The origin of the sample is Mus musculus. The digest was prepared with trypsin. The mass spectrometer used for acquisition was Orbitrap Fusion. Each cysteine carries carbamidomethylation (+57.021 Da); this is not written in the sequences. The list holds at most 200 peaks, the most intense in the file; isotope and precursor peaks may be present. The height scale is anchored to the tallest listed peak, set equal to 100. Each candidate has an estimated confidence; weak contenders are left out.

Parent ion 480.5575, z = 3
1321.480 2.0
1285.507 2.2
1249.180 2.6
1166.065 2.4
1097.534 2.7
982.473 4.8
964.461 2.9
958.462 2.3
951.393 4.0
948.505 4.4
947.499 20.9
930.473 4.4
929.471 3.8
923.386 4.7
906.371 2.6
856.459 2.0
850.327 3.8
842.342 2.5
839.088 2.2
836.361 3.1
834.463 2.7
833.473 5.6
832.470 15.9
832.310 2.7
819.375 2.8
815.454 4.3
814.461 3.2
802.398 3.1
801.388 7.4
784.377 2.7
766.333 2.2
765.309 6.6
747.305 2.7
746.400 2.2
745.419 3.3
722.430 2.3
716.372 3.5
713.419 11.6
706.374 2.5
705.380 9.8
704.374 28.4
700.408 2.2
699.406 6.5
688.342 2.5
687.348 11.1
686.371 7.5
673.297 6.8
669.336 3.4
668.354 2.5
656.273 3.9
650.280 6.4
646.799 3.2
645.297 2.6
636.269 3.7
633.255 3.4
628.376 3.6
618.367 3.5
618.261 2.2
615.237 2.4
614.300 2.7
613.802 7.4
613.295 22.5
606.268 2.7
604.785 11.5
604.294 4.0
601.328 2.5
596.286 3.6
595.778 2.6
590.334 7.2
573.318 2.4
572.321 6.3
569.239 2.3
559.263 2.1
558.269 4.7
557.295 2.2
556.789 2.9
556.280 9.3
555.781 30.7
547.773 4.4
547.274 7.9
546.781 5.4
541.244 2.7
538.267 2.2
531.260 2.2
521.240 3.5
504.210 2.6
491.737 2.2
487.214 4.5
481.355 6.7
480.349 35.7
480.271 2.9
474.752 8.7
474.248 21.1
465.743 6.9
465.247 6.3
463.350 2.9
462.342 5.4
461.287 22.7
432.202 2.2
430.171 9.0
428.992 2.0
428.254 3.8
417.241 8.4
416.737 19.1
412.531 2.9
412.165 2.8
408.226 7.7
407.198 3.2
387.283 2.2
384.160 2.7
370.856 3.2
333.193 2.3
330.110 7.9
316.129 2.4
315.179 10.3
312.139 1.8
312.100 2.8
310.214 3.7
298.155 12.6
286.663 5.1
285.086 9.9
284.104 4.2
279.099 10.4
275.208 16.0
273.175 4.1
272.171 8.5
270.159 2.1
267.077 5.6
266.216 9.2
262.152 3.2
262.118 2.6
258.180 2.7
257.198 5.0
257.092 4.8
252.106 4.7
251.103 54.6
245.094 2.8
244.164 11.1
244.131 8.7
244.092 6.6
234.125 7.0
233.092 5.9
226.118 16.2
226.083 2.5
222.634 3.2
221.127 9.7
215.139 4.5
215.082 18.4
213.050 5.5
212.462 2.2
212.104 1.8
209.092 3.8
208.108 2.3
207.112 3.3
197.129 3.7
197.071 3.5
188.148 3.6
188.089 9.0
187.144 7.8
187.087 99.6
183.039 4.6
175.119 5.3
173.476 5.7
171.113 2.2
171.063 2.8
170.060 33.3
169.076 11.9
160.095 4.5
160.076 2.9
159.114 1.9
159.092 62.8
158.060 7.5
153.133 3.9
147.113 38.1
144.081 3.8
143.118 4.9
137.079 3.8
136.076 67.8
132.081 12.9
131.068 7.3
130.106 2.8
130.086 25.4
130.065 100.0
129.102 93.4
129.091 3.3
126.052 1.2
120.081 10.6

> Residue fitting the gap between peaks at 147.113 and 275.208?
Here the gap is 128.095, a match for lysine (K) with its residue mass of 128.095.

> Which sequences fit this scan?
[Formyl]-WDYDKNEWKK, probability 0.90

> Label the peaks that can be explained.
129.10 y1-H2O
130.09 y1-NH3
130.11 y1-H2O isotope
136.08 Imm-Y
137.08 Imm-Y isotope
147.11 y1
159.09 Imm-W
160.10 Imm-W isotope
187.09 a1
188.09 a1 isotope
215.08 b1
222.63 y3-NH3^2
226.08 int(NE-H2O)
244.09 int(NE)
244.13 int(DK)
251.10 int(DY-CO)
252.11 int(DY-CO) isotope
257.20 y2-H2O
258.18 y2-NH3
275.21 y2
279.10 int(DY)
286.66 y4-H2O^2
312.10 b2-H2O
315.18 int(WK)
316.13 int(EW)
330.11 b2
370.86 y8^3
408.23 y6-NH3^2
412.17 int(NEW-H2O)
416.74 y6^2
417.24 y6^2 isotope
430.17 int(NEW)
461.29 y3
465.25 y7-H2O^2
465.74 y7-NH3^2
474.25 y7^2
474.75 y7^2 isotope
487.21 int(DKNE)
546.78 y8-H2O^2
547.27 y8-NH3^2
547.77 y8-NH3^2 isotope
555.78 y8^2
556.28 y8^2 isotope
558.27 int(KNEW)
572.32 y4-H2O
590.33 y4
604.29 y9-H2O^2
604.79 y9-NH3^2
613.30 y9^2
613.80 y9^2 isotope
614.30 y9^2 2nd isotope
686.37 y5-H2O
687.35 y5-NH3
704.37 y5
705.38 y5 isotope
814.46 y6-H2O
815.45 y6-NH3
832.47 y6
833.47 y6 isotope
850.33 b6
929.47 y7-H2O
930.47 y7-NH3
947.50 y7
948.51 y7 isotope